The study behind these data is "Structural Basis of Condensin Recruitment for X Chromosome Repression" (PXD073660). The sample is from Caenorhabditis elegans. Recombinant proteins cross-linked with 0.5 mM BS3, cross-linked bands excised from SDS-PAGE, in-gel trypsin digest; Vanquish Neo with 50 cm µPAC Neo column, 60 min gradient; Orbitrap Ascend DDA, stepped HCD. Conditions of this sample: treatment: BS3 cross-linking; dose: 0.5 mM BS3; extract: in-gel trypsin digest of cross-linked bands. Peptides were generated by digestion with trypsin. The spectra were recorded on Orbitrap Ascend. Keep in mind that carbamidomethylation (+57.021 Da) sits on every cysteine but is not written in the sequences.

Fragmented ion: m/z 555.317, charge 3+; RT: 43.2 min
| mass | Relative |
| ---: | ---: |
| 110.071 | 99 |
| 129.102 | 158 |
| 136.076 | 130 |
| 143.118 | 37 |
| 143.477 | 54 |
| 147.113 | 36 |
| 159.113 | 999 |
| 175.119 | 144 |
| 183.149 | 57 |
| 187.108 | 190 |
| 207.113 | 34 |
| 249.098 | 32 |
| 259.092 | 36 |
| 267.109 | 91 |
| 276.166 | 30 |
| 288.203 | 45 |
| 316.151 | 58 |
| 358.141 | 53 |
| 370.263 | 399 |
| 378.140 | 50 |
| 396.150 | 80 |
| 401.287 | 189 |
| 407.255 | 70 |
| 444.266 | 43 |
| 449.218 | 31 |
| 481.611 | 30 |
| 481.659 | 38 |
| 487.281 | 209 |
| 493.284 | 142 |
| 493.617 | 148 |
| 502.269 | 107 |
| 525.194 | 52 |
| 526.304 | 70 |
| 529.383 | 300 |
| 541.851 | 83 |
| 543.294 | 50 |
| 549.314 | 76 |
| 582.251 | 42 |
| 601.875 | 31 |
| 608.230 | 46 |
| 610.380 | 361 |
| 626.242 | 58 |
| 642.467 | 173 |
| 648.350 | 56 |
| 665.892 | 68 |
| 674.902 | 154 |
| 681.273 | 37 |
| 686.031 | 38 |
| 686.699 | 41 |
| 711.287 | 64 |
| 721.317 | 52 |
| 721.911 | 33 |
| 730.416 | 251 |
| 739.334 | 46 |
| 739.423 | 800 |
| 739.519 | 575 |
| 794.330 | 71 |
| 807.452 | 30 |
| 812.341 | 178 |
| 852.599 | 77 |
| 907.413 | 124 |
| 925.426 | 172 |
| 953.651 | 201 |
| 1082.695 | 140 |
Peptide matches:
#1 SVEEHETLPLKIIR, 0.99
Formula: C74H126N20O23
Matched intensity: 80%
Protein: Zinc finger protein sdc-3 (sdc-3, P34706)
Position in protein: 1788-1801
Taxon: Caenorhabditis elegans
Assignments: 110.07 (H immonium) | 159.11 (a_2) | 175.12 (y_1) | 187.11 (b_2) | 249.10 (int. EH-H2O) | 259.09 (int. EE) | 267.11 (int. EH) | 288.20 (y_2) | 316.15 (b_3) | 370.26 (y_6 2+) | 378.14 (int. EEH-H2O) | 396.15 (int. EEH) | 401.29 (y_3) | 493.28 (y_12 3+) | 493.62 (y_12 3+ isotope) | 525.19 (int. EEHE) | 526.30 (y_13 3+) | 529.38 (y_4) | 541.85 (y_9 2+) | 549.31 (precursor-H2O 3+) | 582.25 (b_5) | 610.38 (y_10 2+) | 642.47 (y_5) | 665.89 (y_11-H2O 2+) | 674.90 (y_11 2+) | 730.42 (y_12-H2O 2+) | 739.42 (y_12 2+) | 739.52 (y_6) | 794.33 (b_7-H2O) | 812.34 (b_7) | 852.60 (y_7) | 907.41 (b_8-H2O) | 925.43 (b_8) | 953.65 (y_8) | 1082.70 (y_9)